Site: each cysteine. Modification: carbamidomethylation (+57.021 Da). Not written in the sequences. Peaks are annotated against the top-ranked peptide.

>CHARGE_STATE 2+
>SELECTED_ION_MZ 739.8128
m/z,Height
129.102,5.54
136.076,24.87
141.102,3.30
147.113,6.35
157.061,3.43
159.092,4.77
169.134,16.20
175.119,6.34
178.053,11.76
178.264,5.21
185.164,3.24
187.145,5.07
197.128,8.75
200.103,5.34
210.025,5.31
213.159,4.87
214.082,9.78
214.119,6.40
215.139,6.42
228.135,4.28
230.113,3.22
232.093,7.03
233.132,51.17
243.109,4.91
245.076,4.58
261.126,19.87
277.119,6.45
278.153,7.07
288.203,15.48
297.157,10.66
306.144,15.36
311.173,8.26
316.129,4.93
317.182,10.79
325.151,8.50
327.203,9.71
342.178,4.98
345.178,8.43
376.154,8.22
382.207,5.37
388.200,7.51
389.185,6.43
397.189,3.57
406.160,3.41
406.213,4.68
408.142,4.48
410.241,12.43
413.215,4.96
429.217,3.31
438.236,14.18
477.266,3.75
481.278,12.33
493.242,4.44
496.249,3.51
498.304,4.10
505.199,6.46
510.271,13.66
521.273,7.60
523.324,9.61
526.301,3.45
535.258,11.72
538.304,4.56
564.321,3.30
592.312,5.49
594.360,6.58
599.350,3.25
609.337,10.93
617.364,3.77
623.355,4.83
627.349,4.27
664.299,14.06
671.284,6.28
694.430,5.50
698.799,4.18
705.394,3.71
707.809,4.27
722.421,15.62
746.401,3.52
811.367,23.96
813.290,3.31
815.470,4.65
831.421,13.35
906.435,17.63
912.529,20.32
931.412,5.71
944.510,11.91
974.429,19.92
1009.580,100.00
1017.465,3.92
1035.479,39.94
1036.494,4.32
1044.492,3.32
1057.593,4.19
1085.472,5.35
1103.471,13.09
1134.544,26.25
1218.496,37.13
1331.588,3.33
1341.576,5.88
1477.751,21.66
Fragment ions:
147.113  y1+
278.153  y2+
406.213  y3+
535.258  y4+
664.299  y5+
811.367  y6+
974.429  y7+
1103.471  y8+
1218.496  y9+
1331.588  y10+
261.126  b2+
376.154  b3+
505.199  b4+
129.102  y1-H2O+
388.200  y3-H2O+
389.185  y3-NH3+
1085.472  y8-H2O+
197.128  b2-CH4SO+
233.132  a2+
707.809  prec-CH4SO++
406.160  internal-FEE
408.142  internal-DEY
136.076  imm. Y
Top hit: M(ox)LDEYFEEQMK (99%)
Theoretical neutral mass: 1477.6105 Da | Error: +0.4 ppm | Source protein: Probable ATP-dependent RNA helicase DDX27 (Ddx27, Q921N6) | Position in protein: 342-352 | Organism: Mus musculus | Neutral mass: 1477.611 Da

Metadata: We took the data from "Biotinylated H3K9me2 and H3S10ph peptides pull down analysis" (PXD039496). Derived from Mus musculus. Sample details: strain: EGFP-SSC cell line; material: spermatogonial stem cell lysate; treatment: H3K9me2 peptide bait; time: 48 h differentiation co-culture; extract: biotin-streptavidin peptide pull-down, on-bead digest. Enzymatic digestion was performed using trypsin. Mass spectrometer used: Orbitrap Fusion Lumos. The peak lists were processed by MaxQuant, which moves fragments of known charge to their 1+ m/z.